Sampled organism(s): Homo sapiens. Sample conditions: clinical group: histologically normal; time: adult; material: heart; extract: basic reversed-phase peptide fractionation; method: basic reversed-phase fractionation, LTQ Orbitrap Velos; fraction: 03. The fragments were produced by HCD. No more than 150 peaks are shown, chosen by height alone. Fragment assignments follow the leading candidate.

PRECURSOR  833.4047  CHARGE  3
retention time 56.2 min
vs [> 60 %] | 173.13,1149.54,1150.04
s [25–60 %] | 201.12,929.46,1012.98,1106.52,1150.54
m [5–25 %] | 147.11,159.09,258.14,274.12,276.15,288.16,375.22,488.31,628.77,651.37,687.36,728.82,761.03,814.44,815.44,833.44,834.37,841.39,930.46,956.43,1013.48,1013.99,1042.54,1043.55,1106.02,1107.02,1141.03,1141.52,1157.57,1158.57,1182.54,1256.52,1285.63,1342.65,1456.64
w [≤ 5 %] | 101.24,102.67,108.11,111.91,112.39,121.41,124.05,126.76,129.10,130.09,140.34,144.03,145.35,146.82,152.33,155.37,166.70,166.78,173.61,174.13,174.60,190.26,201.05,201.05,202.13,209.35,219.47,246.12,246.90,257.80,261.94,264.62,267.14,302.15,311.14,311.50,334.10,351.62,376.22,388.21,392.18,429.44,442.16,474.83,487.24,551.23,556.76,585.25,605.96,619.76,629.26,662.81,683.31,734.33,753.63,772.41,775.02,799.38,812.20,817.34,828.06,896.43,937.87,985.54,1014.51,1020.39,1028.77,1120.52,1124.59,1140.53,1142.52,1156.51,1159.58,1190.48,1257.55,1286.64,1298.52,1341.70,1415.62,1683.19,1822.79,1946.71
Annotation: 129.10 y1-H2O, 130.09 y1-NH3, 147.11 y1, 159.09 imm(W), 173.13 a2, 174.13 a2 M+1, 201.12 b2, 202.13 b2 M+1, 246.12 internal SW-CO, 258.14 y2-H2O, 274.12 internal SW, 276.15 y2, 288.16 b3, 375.22 y3, 376.22 internal YIV, 392.18 internal IDY, 442.16 internal DYY, 487.24 internal SWGR, 488.31 y4, 651.37 y5, 687.36 b6, 728.82 b14²⁺, 814.44 y6, 815.44 y6 M+1, 929.46 y7, 930.46 y7 M+1, 1012.98 y18²⁺, 1013.48 y18²⁺ M+1, 1013.99 y18²⁺ M+2, 1042.54 y8, 1043.55 y8 M+1, 1106.02 y19²⁺, 1106.52 y19²⁺ M+1, 1107.02 y19²⁺ M+2, 1149.54 y20²⁺, 1150.04 y20²⁺ M+1, 1150.54 y20²⁺ M+2, 1157.57 y9, 1158.57 y9 M+1, 1159.58 y9 M+2, 1285.63 y11, 1286.64 y11 M+1, 1342.65 y12, 1456.64 b14
Best match: SLSWGRPQEDGGADIDYYIVEK (confidence 99%)
Modifications: none; Monoisotopic mass: 2497.1761 Da; From protein: Titin (TTN, Q8WZ42); Species: Homo sapiens; Stretches of unproven order: S1-L2, G5-R6, P7-D10, G12-A13